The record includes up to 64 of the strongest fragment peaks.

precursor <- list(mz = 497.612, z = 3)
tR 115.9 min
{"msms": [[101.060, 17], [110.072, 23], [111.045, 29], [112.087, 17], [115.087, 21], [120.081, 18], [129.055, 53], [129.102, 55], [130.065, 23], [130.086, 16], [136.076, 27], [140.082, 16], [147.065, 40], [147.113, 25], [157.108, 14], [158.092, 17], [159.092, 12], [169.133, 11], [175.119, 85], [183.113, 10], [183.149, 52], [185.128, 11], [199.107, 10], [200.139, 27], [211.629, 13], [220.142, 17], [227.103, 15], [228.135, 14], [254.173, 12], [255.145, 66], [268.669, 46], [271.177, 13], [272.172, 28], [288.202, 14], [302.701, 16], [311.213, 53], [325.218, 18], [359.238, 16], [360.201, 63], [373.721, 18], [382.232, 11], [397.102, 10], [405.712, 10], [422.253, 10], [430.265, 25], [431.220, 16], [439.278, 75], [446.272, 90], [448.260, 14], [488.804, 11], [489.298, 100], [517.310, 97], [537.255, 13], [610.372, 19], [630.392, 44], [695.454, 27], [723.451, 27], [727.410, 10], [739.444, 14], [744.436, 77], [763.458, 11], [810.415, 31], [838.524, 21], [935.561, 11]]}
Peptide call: KRAT[+79.9663]PINLASAIR
Probability correct: 0.99
Modified residues: phosphorylation on T4
Formula: C61H112N21O20P
Calculated monoisotopic mass: 1489.8130 Da
Explained intensity: 37%
Bond coverage: 8 of 12
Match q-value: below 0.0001
Protein match: RNA polymerase II elongation factor ELL (ELL, P55199)
Species: Homo sapiens
Precursor neutral mass: 1489.814 Da
Order not fixed by the main ion series: K1-T4, P5-I6
Peak labels:
m/z 175.119: y1
m/z 288.202: y2
m/z 359.238: y3
m/z 446.272: y4
m/z 517.310: y5
m/z 630.392: y6
m/z 744.436: y7
m/z 537.255: b4
m/z 431.220: b7 2+
m/z 157.108: y1-H2O
m/z 158.092: y1-NH3
m/z 271.177: y2-NH3
m/z 727.410: y7-NH3
m/z 439.278: b4-H3PO4
m/z 220.142: b4-H3PO4 2+
m/z 268.669: b5-H3PO4 2+
m/z 763.458: b7-H3PO4
m/z 382.232: b7-H3PO4 2+
m/z 112.087: imm(R-NH3)

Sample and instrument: Origin (species): Homo sapiens. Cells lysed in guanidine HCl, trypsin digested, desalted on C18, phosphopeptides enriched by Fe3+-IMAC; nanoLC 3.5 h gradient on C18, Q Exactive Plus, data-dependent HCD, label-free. The sample: health: multiple myeloma; strain: MM.1S; extract: phosphopeptide enrichment (Fe3+-IMAC). The protein sample was treated with trypsin for digestion. Acquisition: HCD on Q Exactive Plus.